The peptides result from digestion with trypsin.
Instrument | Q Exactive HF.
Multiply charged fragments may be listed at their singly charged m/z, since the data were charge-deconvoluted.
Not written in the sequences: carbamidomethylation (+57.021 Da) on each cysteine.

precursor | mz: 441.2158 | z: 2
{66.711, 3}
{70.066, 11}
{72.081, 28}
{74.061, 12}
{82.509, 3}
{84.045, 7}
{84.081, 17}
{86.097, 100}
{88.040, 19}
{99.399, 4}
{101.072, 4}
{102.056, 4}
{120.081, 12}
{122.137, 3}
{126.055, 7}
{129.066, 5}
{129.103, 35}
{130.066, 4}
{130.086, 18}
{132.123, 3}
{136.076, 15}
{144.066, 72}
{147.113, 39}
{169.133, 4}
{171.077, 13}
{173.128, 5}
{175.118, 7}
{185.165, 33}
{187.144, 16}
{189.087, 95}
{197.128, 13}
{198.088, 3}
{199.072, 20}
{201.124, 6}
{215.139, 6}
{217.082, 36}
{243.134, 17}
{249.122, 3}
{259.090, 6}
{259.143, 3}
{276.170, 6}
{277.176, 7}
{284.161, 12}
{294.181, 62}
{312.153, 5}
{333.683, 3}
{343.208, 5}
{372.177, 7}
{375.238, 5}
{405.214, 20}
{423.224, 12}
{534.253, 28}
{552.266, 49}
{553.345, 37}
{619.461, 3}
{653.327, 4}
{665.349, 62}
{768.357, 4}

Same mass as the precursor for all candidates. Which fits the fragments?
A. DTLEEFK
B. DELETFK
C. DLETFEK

Answer: A

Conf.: near certain, 99%
Annotation:
74.06,imm(T)
84.05,imm(E-H2O)
84.08,imm(K-NH3)
86.10,imm(L/I)
88.04,a(1)
102.06,imm(E)
120.08,imm(F)
129.10,y(1)-H2O
130.09,y(1)-NH3
147.11,y(1)
187.14,int(TL-CO)
189.09,a(2)
197.13,int(TL-H2O)
199.07,b(2)-H2O
215.14,int(TL)
217.08,b(2)
243.13,int(LE)
259.09,int(EE)
276.17,y(2)-H2O
294.18,y(2)
312.15,b(3)-H2O
372.18,int(LEE)
405.21,y(3)-H2O
423.22,y(3)
534.25,y(4)-H2O
552.27,y(4)
665.35,y(5)